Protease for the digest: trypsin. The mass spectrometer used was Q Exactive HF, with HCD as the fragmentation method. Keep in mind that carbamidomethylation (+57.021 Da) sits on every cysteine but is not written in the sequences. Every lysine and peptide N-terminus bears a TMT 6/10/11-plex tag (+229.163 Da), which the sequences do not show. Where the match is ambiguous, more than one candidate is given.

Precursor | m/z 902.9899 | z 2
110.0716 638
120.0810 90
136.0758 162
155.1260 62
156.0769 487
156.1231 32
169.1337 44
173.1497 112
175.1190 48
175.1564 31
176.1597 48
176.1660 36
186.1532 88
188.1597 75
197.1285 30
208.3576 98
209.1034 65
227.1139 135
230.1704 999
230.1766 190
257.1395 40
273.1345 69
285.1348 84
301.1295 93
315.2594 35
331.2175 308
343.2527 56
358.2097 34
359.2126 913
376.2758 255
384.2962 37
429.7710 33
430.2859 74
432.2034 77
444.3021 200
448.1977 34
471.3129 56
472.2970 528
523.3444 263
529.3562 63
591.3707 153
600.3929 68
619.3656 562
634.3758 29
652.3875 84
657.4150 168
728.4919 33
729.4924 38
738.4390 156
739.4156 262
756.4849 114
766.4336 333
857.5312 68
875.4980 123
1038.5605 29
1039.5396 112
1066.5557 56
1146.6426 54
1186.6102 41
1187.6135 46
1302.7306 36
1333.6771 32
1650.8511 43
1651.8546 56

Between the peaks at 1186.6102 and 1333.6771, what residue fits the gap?
The difference is 147.0669, which corresponds to phenylalanine (F), residue mass 147.0684.

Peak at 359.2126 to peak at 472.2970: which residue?
A difference of 113.0844 is observed; it matches leucine or isoleucine (L/I), residue mass 113.0841.

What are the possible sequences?
EIFFHYSEFK
Assignment confidence: almost certain

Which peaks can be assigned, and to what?
cleaved tag (230.1704), b1 (359.2126), immonium H (110.0716), b3 (619.3656), b2 (472.2970), b4 (766.4336), a1 (331.2175), y2 (523.3444), y4 (739.4156), y1 (376.2758), a2 (444.3021), immonium Y (136.0758), a4 (738.4390), a3 (591.3707), y6 (1039.5396), int HY (301.1295), immonium F (120.0810), int FH (285.1348), y3 (652.3875), int FFH (432.2034), int HY-CO (273.1345), b6 (1066.5557), y7 13C (1187.6135), y7 (1186.6102), int FH-CO (257.1395), int FHY (448.1977), y8 (1333.6771), a6 (1038.5605), y3-H2O (634.3758)

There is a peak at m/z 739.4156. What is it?
Assignment for m/z 739.4156: y4, i.e. the last 4 residues (SEFK), charge 1+.

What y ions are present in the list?
y1, y2, y3, y4, y6, y7 and y8.

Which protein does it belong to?
Cold shock domain-containing protein E1 (CSDE1, O75534), residues 208 to 217.